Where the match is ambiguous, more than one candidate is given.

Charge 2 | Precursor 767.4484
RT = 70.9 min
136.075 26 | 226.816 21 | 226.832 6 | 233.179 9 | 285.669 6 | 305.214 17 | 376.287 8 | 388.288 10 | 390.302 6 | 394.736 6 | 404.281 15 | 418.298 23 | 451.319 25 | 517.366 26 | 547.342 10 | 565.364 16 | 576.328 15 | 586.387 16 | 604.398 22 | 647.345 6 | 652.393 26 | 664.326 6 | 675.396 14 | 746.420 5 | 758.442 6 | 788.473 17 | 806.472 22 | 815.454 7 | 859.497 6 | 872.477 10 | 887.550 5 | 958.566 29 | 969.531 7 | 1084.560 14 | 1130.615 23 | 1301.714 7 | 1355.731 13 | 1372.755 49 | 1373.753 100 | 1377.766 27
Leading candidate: (tmtpro)-VGDVLVTSGLGGR, probable
Modified residues: a TMTpro tag on the N-terminus
Monoisotopic mass: 1532.8847 Da
Intensity explained: 24%
Cleavages seen: 5 of 12
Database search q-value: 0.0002
Ion assignments: intact tag = 305.214, a1 = 376.287, b1 = 404.281, b3 = 576.328, y7 = 647.345, b4 = 675.396, y8 = 746.420, precursor-H2O^2+ = 758.442, b5 = 788.473, y9 = 859.497, b6 = 887.550, y10 = 958.566, y12 = 1130.615

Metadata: The digesting enzyme was trypsin. Mass spectrometer: Orbitrap Fusion Lumos.